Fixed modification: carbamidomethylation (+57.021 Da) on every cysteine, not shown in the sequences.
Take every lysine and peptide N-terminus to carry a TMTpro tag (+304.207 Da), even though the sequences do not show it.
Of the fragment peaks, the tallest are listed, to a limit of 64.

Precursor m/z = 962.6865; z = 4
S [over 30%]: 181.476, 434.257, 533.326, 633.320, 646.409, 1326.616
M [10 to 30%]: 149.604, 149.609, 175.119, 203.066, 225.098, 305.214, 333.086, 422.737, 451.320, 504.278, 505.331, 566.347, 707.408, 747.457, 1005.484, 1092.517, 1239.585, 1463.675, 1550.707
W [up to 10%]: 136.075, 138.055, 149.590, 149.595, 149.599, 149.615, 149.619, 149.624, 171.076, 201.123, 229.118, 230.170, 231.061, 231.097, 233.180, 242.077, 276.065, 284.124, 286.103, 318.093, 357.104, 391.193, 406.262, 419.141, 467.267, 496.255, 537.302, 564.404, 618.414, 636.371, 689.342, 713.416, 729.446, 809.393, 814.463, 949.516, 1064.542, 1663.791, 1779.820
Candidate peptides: {"EVITSDDGSDCGDATELDISHSFSGSLDELSER": "99%"}
PTMs: only the fixed ones
Molecular formula: C151[13C]7H248N40[15N]2O67S
Precursor mass error: -0.4 ppm
Intensity explained: 66%
Cleavages seen: 17 of 32
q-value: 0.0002
Order taken from the database: S5-D6, G8-D18, G25-D28, S31-E32
Labelled peaks: 175.119 -> y(1), 201.123 -> internal IS, 203.066 -> internal SD, 225.098 -> internal SH, 229.118 -> internal LD, 231.061 -> internal DD, 231.097 -> internal TE, 276.065 -> internal DC, 305.214 -> cleaved tag, 318.093 -> internal SDD, 333.086 -> internal DCG, 391.193 -> y(3), 406.262 -> a(1), 419.141 -> internal TSDD, 434.257 -> b(1), 504.278 -> y(4), 505.331 -> a(2), 533.326 -> b(2), 618.414 -> a(3), 633.320 -> y(5), 646.409 -> b(3), 729.446 -> b(4)-H2O, 747.457 -> b(4), 949.516 -> b(6), 1005.484 -> y(9), 1064.542 -> b(7), 1092.517 -> y(10), 1239.585 -> y(11), 1326.616 -> y(12), 1463.675 -> y(13), 1550.707 -> y(14), 1663.791 -> y(15)

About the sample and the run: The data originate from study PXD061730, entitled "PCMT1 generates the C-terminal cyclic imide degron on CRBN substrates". Organisms in this study: Homo sapiens and Mus musculus. Sample details: run type: fraction series; material: hippocampus; tmt channels: wild type and Crbn knockout mice (4 each); fraction: 10. Cleaved with trypsin. Note that the data were acquired on Orbitrap Eclipse with HCD fragmentation.